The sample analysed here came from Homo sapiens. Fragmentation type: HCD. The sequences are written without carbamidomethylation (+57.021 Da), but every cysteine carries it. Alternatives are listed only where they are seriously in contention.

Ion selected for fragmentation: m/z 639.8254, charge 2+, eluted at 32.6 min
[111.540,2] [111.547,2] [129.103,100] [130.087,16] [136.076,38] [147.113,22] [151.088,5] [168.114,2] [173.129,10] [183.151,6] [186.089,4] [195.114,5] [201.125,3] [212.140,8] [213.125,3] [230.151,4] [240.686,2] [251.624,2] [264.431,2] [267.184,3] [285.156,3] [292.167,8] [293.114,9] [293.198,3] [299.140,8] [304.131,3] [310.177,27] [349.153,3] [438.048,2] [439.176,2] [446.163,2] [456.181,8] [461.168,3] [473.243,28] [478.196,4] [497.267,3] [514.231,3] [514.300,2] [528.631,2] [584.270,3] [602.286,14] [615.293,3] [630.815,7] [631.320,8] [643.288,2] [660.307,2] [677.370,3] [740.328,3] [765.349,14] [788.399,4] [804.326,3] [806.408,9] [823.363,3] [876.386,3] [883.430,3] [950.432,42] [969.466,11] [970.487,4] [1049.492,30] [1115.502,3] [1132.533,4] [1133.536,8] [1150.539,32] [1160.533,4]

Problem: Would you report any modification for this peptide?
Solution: No modifications to list.

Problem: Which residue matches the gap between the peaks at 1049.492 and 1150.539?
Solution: The interval measures 101.047 and matches threonine (T), residue mass 101.048.

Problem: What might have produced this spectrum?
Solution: KTVGQYEYYK
Estimated confidence: 0.99
Other candidates: none in contention

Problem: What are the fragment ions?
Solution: y1-H2O+ 129.103; y7+ 950.432; imm(Y) 136.076; y9+ 1150.539; y8+ 1049.492; y3+ 473.243; y2+ 310.177; y1+ 147.113; y1-NH3+ 130.087; y4+ 602.286; y5+ 765.349; b8+ 969.466; internal-TV-CO 173.129; b7+ 806.408; internal-YE 293.114; b2-H2O+ 212.140; y2-H2O+ 292.167; precursor-NH3++ 631.320; internal-YEY 456.181; y9-NH3+ 1133.536; precursor-H2O++ 630.815; internal-GQYE 478.196; b2+ 230.151; b7-H2O+ 788.399; b9+ 1132.533; internal-GQ 186.089; b2-NH3+ 213.125; internal-TV 201.125; y6-NH3+ 876.386; internal-GQY 349.153; b6+ 677.370; b9-NH3+ 1115.502; internal-VGQ 285.156; b5-NH3+ 497.267; y4-H2O+ 584.270; b5+ 514.300

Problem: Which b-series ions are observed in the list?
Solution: b2, b5, b6, b7, b8 and b9.

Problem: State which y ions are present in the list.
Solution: y1, y2, y3, y4, y5, y7, y8 and y9.